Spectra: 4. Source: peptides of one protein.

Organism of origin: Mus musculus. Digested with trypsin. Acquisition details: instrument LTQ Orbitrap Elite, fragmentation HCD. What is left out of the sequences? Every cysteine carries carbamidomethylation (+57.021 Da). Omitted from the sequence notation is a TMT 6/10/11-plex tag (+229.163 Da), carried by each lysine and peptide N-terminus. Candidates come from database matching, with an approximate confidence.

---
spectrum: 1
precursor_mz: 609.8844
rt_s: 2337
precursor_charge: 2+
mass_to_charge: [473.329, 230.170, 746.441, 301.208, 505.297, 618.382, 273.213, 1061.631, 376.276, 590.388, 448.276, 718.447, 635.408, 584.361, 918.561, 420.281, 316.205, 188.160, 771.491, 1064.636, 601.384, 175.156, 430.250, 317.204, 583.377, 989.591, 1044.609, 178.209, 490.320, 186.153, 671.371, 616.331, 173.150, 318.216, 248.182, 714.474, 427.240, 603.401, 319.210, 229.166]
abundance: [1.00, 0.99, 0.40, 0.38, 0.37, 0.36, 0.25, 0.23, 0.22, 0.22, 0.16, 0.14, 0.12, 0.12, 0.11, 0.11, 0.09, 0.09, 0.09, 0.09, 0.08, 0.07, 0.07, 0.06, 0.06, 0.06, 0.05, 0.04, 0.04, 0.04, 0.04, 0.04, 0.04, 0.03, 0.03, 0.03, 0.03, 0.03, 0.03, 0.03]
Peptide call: AFGLQPK (near certain)
Ions assigned: cleaved tag (230.170) | a1 (273.213) | b1 (301.208) | y1 (376.276) | a2 (420.281) | b2 (448.276) | y2 (473.329) | b3 (505.297) | y3-H2O (583.377) | y3-NH3 (584.361) | a4 (590.388) | y3 (601.384) | b4 (618.382) | y4 (714.474) | a5 (718.447) | b5 (746.441) | y5 (771.491) | y6 (918.561)

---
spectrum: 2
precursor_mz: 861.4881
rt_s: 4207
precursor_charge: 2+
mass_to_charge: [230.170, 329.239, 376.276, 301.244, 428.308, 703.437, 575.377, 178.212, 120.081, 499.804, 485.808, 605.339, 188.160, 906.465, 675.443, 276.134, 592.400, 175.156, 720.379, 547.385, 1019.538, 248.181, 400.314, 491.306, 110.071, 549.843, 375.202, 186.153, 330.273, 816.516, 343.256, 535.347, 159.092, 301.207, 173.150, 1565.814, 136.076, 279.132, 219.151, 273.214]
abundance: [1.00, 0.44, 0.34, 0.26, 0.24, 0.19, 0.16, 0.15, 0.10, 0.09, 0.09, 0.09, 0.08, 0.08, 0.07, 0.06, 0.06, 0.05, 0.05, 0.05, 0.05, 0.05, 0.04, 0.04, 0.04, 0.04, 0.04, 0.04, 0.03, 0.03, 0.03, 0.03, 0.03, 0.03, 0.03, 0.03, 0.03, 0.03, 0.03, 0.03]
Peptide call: VVFQIWDNDK (near certain)
Ions assigned: immonium F (120.081) | immonium W (159.092) | cleaved tag (230.170) | int FQ (276.134) | a1 (301.244) | b1 (329.239) | int VFQ (375.202) | y1 (376.276) | a2 (400.314) | b2 (428.308) | y2 (491.306) | a3 (547.385) | b3 (575.377) | y3 (605.339) | a4 (675.443) | b4 (703.437) | y4 (720.379) | b5 (816.516) | y5 (906.465) | y6 (1019.538)

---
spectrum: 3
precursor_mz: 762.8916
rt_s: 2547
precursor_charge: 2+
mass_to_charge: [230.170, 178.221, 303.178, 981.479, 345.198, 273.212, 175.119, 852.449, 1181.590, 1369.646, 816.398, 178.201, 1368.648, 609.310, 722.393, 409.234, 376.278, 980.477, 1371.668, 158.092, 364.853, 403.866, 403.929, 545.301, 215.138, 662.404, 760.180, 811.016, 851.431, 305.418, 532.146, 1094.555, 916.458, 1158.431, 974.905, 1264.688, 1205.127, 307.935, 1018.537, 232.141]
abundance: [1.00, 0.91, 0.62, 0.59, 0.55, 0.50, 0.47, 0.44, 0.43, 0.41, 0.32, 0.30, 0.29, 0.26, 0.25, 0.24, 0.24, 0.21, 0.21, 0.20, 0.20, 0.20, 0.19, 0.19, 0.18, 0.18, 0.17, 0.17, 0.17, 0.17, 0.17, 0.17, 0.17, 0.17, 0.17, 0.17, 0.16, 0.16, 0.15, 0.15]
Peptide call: DYTIEEIEAGR (near certain)
Ions assigned: y1-NH3 (158.092) | y1 (175.119) | cleaved tag (230.170) | y2 (232.141) | y3 (303.178) | b1 (345.198) | y5 (545.301) | b3 (609.310) | b4 (722.393) | b5 (851.431) | b6 (980.477)

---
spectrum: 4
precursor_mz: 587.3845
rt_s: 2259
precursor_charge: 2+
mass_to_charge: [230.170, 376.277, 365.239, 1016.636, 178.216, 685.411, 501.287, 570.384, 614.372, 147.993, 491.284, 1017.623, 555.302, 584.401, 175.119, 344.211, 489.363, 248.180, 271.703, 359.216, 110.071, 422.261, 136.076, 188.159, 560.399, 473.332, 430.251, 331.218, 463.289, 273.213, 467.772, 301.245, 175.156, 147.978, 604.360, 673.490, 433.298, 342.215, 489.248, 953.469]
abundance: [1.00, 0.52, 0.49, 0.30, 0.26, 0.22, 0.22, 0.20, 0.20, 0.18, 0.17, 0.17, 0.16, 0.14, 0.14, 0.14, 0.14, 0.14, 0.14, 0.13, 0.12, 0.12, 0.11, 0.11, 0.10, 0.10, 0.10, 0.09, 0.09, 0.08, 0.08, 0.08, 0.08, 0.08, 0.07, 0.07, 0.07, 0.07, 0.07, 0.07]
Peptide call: EAALALK (near certain)
Ions assigned: cleaved tag (230.170) | a1 (331.218) | b1 (359.216) | y1 (376.277) | b2 (430.251) | y2 (489.363) | b3 (501.287) | y3 (560.399) | b4 (614.372) | y4 (673.490) | b5 (685.411)

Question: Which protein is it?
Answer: Dysferlin (Dysf, Q9ESD7).